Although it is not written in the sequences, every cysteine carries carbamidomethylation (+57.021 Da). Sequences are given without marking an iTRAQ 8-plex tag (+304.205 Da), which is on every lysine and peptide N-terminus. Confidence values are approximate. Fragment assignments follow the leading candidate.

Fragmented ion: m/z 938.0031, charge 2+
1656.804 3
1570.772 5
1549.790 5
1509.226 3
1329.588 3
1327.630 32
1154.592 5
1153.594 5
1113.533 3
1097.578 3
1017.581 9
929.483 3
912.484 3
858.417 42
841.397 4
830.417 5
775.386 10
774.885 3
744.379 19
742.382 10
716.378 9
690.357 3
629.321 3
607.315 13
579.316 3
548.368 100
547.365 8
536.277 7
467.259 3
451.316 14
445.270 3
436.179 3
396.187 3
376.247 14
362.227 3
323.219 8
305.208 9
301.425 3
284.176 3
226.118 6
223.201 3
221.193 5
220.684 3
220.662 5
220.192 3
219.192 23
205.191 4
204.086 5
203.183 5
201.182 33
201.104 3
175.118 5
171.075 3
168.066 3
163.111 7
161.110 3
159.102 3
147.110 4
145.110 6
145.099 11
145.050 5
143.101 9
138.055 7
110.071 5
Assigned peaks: 451.316 -> y1; 548.368 -> y2; 1017.581 -> y7; 376.247 -> b1; 536.277 -> b2; 607.315 -> b3; 744.379 -> b4; 858.417 -> b5; 1113.533 -> b8; 1327.630 -> b10; 841.397 -> b5-NH3; 579.316 -> a3; 716.378 -> a4; 830.417 -> a5; 929.483 -> parent-NH3++; 110.071 -> immonium H
Match: ACAHNPTGVDPK
Est. probability: 99%
PTMs: only the fixed ones | Error: -0.7 ppm | Share of listed intensity explained: 51% | Bonds covered: 8 of 11 | Protein match: Aspartate aminotransferase (C7M84_010897, A0A3R7MVJ7) | Organism: Penaeus vannamei | Measured neutral mass: 1873.992 Da

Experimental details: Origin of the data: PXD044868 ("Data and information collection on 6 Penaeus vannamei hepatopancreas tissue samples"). Species sampled: Penaeus vannamei. Sample details: material: hepatopancreas; treatment: white spot syndrome virus infection; time: 12 h post infection. The proteins were cleaved with trypsin. Mass spectrometer: Q Exactive HF.